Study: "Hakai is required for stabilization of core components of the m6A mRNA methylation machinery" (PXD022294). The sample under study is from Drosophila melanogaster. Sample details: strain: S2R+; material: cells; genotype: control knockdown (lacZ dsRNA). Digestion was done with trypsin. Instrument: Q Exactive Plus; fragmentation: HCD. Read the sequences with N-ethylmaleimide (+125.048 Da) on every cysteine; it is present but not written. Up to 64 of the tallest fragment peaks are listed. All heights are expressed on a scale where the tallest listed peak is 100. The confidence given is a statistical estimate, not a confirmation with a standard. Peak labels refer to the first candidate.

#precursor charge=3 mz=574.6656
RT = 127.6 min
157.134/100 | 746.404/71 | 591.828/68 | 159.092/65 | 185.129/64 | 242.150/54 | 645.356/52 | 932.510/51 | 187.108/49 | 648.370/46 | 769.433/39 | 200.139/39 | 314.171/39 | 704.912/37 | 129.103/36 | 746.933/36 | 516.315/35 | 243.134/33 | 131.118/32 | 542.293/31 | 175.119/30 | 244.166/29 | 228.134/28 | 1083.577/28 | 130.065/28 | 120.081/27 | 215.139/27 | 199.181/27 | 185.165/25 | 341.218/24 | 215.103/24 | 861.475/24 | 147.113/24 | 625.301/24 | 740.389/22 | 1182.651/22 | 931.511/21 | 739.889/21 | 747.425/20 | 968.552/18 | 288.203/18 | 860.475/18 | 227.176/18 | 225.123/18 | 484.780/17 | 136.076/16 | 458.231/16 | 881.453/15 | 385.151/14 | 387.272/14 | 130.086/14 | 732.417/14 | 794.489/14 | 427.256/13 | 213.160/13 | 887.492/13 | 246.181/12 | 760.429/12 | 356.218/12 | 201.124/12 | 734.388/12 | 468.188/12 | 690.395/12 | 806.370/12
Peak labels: 147.113 -> y(1) +K; 244.166 -> y(2) +P; 794.489 -> y(7); 968.552 -> y(9) +SS; 484.780 -> y(9)^2; 1083.577 -> y(10) +D; 542.293 -> y(10)^2; 1182.651 -> y(11) +V; 591.828 -> y(11)^2; 648.370 -> y(12)^2 +I; 704.912 -> y(13)^2 +L; 769.433 -> y(14)^2 +E; 185.129 -> b(2) +AL; 314.171 -> b(3) +E; 427.256 -> b(4) +L; 129.103 -> y(1)-H2O; 130.086 -> y(1)-NH3; 760.429 -> y(14)-H2O^2; 157.134 -> a(2); 356.218 -> LEL internal
Assignment: ALELIVDSSPRPVTPK 0.99
Mods: none; Molecular formula: C77H132N20O24; Intensity explained: 37%; Bond coverage: 9 of 15; Neutral mass: 1720.975 Da; Stretches of unproven order: A1-L2, P10-T14